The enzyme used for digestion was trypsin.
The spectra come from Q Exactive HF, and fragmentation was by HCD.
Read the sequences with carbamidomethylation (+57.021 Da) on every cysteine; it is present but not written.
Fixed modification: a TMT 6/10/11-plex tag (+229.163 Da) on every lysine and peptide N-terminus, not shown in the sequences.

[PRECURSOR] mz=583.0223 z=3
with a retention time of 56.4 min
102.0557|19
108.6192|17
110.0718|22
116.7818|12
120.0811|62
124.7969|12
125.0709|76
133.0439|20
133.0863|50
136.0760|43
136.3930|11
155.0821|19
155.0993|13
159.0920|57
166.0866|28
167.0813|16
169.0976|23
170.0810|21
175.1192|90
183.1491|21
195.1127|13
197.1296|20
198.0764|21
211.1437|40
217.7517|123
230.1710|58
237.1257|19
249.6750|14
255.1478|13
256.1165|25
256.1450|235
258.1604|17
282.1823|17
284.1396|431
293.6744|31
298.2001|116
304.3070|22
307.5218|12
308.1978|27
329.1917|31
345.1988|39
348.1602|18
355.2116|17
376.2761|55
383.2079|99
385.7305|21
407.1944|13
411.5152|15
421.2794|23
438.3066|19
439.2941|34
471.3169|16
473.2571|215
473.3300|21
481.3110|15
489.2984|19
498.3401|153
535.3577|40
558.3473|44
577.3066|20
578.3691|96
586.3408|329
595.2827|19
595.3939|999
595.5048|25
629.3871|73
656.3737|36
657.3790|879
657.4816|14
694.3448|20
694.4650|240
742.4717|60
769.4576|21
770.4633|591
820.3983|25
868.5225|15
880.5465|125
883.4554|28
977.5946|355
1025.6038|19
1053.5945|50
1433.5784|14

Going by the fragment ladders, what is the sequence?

Taking the precursor at m/z 583.0223 with its charge of 3+, we get a neutral mass of 1746.045 Da.

y ions read from the C-terminal end; the starting point is water plus a proton (19.018):
y1 175.1192: +156.1014 = R
y 498.3401: +323.2209 = an unassigned stretch
y 595.3939: +97.0538 = P
y 694.4650: +99.0711 = V
y 880.5465: +186.0815 = W
y 977.5946: +97.0481 = P
From the final y ion to the full peptide (MH+): 769.46 = an unassigned stretch

b series, reading in from the N-terminus, initial value a proton (1.007):
b1 345.1988: +344.1915 = D with the terminal +229.16
b2 473.2571: +128.0583 = Q
b3 586.3408: +113.0837 = L/I
b4 657.3790: +71.0382 = A
b5 770.4633: +113.0843 = L/I
b7 1053.5945: +283.1312 = a gap that may be P + W (this step gives no order)

Reading, N- to C-terminus: DQLALPWVP[gap 323.2209]R (unresolved stretches are given as masses). Any L could be I.

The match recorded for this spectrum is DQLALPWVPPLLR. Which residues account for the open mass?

323.2209 Da is PLL, whose residues add up to 323.221.
Its calculated mass is 1746.040 Da, and the precursor gives 1746.045.

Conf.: 0.99
What each peak is:
595.3939 → y5
657.3790 → b4
770.4633 → b5
284.1396 → int(PW)
977.5946 → y8
586.3408 → b3
694.4650 → y6
256.1450 → int(PW-CO)
473.2571 → b2
498.3401 → y4
880.5465 → y7
298.2001 → y5++
383.2079 → int(PWV)
578.3691 → y5-NH3
175.1192 → y1
629.3871 → y11-NH3++
742.4717 → a5
230.1710 → cleaved tag
159.0920 → W immonium
1053.5945 → b7
558.3473 → a3
211.1437 → int(LP)
345.1988 → b1
308.1978 → int(PPL)
421.2794 → int(PPLL)
183.1491 → int(LP-CO)
197.1296 → int(VP)
1025.6038 → a7
489.2984 → y8++
282.1823 → int(ALP)
481.3110 → y4-NH3
249.6750 → y4++
195.1127 → int(PP)